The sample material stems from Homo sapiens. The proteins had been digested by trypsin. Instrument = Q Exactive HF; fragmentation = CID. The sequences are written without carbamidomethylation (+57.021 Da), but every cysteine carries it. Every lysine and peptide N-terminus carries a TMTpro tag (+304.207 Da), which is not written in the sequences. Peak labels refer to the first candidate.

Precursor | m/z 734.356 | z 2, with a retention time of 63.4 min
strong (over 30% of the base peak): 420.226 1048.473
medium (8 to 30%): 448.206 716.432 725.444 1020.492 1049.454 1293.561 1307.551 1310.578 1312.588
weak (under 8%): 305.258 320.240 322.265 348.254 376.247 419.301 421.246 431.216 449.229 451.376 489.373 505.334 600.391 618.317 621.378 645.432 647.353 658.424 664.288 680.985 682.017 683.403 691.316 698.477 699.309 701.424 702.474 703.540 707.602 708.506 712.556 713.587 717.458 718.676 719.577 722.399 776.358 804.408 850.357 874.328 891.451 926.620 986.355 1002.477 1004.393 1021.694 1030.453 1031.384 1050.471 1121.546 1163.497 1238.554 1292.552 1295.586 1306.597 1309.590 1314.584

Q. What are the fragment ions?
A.
mz,ion
448.206,y4+
664.288,y6+ +SE
850.357,y7+ +W
1048.473,y9+ +PT
420.226,b1+ +D
618.317,b3+ +PT
804.408,b4+ +W
891.451,b5+ +S
1020.492,b6+ +E
1121.546,b7+ +T
1293.561,b9+ +GD
1030.453,y9-H2O+
1002.477,b6-H2O+

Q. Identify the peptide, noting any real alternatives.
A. DPTWSETGDR
Est. probability: 99%

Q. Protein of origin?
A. PAN2-PAN3 deadenylation complex subunit PAN3 (PAN3, Q58A45), residues 799 to 808.

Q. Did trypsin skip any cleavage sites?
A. Zero missed sites.